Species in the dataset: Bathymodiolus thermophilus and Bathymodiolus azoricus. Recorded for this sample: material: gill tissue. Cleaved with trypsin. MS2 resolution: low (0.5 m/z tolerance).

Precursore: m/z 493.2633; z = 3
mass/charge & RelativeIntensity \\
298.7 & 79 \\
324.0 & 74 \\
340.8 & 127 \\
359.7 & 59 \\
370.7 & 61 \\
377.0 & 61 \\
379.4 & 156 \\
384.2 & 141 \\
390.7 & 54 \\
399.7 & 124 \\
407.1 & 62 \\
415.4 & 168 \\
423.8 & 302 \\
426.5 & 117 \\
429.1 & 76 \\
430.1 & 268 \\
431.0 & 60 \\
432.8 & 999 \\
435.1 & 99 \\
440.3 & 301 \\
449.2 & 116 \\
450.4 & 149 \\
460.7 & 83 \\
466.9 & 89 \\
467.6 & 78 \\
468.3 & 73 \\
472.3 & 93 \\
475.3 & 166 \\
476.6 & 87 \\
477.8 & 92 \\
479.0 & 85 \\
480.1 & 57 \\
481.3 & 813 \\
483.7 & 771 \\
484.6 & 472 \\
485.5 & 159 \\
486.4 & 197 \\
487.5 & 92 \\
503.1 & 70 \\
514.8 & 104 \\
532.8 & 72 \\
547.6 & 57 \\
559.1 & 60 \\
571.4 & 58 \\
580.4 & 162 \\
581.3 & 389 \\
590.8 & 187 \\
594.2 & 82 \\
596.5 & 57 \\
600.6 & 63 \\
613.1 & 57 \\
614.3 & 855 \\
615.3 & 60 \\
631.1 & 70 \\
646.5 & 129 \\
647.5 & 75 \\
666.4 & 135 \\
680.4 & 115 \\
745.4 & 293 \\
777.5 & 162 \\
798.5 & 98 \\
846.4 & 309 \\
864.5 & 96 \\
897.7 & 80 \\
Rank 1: KAAITEPSVMMTAK - very high, 99%
Formula: C63H112N16O20S2; Monoisotopic mass: 1476.7680 Da; Precursor error: +0.0 ppm; Share of listed intensity explained: 38%; Bonds covered: 5 of 13; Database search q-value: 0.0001; Stretches of unproven order: K1-E6, P7-S8, T12-K14
Labelled peaks: y4 (450.4) | y5 (581.3) | y6 (680.4) | y6^2 (340.8) | y8 (864.5) | y8^2 (432.8) | b6 (614.3) | b8 (798.5) | b8^2 (399.7) | b9 (897.7) | b9^2 (449.2) | b10^2 (514.8) | b11^2 (580.4) | b5-NH3 (468.3) | b6-H2O (596.5) | b9-H2O^2 (440.3) | b4 or y7^2 (384.2) | b13^2 or y13-H2O^2 (666.4) | b6 M+1 (615.3)